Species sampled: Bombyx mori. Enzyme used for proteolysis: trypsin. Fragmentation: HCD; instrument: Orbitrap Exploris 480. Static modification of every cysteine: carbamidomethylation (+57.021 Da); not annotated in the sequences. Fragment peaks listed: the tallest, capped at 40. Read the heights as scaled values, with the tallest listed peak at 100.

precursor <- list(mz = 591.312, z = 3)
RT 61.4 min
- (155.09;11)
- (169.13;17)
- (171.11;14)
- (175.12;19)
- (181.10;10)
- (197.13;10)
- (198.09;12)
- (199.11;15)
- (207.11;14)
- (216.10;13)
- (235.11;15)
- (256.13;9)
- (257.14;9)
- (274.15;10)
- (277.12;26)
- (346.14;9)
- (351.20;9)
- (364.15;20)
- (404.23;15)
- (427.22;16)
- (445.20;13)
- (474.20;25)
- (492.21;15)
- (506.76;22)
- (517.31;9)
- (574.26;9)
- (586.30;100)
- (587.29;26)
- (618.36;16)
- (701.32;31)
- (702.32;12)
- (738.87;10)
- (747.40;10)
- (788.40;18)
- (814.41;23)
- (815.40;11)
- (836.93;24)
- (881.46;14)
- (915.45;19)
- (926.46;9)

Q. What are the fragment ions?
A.
175.12 y1
404.23 y3
517.31 y4
618.36 y5
747.40 y6
738.87 y12(2+)
788.40 y13(2+)
836.93 y14(2+)
197.13 b2
169.13 a2

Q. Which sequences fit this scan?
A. VPVLRDDTEETLTQR
Est. probability: 99%
Probable second peptide in the scan: LGPTLDPANER, charge 2, m/z 591.81; its peaks: b2 171.11, y5 586.30, y6 701.32, y7 814.41, y8 915.45